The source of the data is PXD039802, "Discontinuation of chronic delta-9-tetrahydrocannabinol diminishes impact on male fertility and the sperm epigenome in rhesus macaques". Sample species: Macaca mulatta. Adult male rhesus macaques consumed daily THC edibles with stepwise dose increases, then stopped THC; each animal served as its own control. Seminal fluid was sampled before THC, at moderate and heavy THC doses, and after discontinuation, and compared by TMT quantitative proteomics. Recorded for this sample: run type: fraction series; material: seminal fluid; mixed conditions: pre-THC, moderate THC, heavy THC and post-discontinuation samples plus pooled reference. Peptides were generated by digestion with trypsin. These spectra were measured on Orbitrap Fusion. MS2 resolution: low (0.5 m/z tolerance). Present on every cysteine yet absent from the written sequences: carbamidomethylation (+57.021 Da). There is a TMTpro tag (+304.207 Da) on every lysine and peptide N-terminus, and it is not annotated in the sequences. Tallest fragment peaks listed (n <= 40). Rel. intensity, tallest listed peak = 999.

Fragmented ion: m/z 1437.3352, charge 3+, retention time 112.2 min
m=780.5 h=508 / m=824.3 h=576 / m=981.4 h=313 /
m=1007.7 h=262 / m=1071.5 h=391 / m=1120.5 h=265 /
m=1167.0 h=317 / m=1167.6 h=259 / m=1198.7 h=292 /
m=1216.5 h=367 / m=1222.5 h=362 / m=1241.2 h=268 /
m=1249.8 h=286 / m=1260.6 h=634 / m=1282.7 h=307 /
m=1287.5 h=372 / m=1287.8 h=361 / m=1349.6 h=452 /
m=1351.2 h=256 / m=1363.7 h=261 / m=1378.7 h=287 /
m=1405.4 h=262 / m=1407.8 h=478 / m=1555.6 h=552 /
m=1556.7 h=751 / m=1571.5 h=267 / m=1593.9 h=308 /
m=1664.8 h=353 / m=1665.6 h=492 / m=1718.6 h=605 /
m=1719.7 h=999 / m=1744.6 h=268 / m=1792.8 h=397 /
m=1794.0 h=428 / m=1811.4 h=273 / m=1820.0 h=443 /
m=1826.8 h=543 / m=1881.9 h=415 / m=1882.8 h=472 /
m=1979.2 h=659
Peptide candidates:
- AALGYNILTQEDAQSVYDATYYGGQCETVYNGEWR (good)
Calculated monoisotopic mass: 4308.9871 Da
Mass error: -0.8 ppm
Intensity explained: 46%
Backbone bonds with an ion: 13 of 34
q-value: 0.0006
Order not fixed by the main ion series: A1-Y5, N6-I7, T9-Q10, E11-D12, S15-V16, D18-T20, G23-V29, Y30-R35
Interpreted peaks:
m=780.5 h=508 b5 / m=824.3 h=576 y6 / m=981.4 h=313 ? /
m=1007.7 h=262 b7 / m=1071.5 h=391 b17 2+ / m=1120.5 h=265 b8 /
m=1167.0 h=317 y19 2+ / m=1167.6 h=259 ? / m=1198.7 h=292 ? /
m=1216.5 h=367 ? / m=1222.5 h=362 ? / m=1241.2 h=268 ? /
m=1249.8 h=286 ? / m=1260.6 h=634 ? / m=1282.7 h=307 ? /
m=1287.5 h=372 ? / m=1287.8 h=361 b21-H2O 2+ / m=1349.6 h=452 b10 /
m=1351.2 h=256 ? / m=1363.7 h=261 ? / m=1378.7 h=287 b22 2+ /
m=1405.4 h=262 ? / m=1407.8 h=478 ? / m=1555.6 h=552 y13 /
m=1556.7 h=751 ? / m=1571.5 h=267 ? / m=1593.9 h=308 b12 /
m=1664.8 h=353 b13 / m=1665.6 h=492 ? / m=1718.6 h=605 y14 /
m=1719.7 h=999 ? / m=1744.6 h=268 ? / m=1792.8 h=397 b14 /
m=1794.0 h=428 b14 iso1 / m=1811.4 h=273 ? / m=1820.0 h=443 ? /
m=1826.8 h=543 ? / m=1881.9 h=415 y15 / m=1882.8 h=472 y15 iso1 /
m=1979.2 h=659 b16